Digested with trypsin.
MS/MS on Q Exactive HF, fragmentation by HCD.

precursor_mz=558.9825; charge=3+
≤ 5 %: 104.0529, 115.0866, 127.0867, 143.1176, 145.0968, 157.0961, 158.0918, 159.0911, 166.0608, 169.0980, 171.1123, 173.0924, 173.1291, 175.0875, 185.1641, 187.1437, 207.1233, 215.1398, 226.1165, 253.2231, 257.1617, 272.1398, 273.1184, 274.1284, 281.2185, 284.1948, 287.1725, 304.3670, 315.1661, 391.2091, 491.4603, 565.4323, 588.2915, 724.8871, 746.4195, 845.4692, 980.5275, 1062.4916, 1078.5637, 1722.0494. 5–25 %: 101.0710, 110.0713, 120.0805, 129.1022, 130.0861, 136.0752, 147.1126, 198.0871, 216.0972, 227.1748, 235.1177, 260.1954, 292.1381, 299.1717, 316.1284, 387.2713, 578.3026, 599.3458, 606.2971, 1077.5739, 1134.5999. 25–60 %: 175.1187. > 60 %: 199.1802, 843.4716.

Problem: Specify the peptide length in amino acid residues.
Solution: Length: 16 residues.

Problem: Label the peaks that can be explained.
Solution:
- y1, 175.1187
- y3, 387.2713
- y5, 599.3458
- y6, 746.4195
- y7, 843.4716
- y8, 980.5275
- y9, 1077.5739
- y10, 1134.5999
- y14++, 724.8871
- b2, 227.1748
- b3, 284.1948
- y1-NH3, 158.0918
- y2-NH3, 257.1617
- a2, 199.1802
- internal VG-CO, 129.1022
- internal IG-CO, 143.1176
- internal VG, 157.0961
- internal IG, 171.1123
- internal GSA-H2O, 198.0871
- internal PH-CO, 207.1233
- internal GSA, 216.0972
- internal PH, 235.1177
- internal GPH, 292.1381
- internal GSAV, 315.1661
- internal VGPH, 391.2091
- immonium H, 110.0713
- immonium F, 120.0805

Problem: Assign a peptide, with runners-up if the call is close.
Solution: IIGSAVGPHPFPDIVR, 99%

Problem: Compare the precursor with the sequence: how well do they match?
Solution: The calculated m/z equals 558.9824; accordingly, the error equals +0.2 ppm.

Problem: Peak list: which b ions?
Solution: b2 and b3.